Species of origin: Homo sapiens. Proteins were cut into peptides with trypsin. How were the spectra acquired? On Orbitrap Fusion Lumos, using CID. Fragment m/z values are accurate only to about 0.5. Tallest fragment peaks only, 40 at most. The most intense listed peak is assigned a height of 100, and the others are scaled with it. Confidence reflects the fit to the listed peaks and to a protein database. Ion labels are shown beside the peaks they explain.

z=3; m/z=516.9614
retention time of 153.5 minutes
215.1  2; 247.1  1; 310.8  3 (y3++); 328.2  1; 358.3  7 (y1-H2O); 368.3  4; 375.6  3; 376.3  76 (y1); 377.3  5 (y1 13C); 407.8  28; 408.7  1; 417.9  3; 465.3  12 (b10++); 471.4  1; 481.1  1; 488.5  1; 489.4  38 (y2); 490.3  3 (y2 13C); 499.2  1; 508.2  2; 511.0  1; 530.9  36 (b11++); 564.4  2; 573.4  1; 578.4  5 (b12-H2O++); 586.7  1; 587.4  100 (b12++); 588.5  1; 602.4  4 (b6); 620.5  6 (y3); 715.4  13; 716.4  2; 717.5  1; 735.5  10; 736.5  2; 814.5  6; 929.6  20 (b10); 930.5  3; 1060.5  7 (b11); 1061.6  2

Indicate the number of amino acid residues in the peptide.
A total of 13 residues.

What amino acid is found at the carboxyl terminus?
Residue: lysine (K).

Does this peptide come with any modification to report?
Yes, list a TMT 6/10/11-plex tag on the N-terminus and a TMT 6/10/11-plex tag on K13.

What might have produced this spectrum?
[TMT6plex]-GGGSGGGGGRMIK[TMT6plex]
Certainty: 99%
Also possible: none

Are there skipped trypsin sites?
Cleavage was missed after R10, for a total of 1.

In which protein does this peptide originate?
Isoform 2 of NEDD8-conjugating enzyme Ubc12 (UBE2M, P61081-2), residues 34 to 46.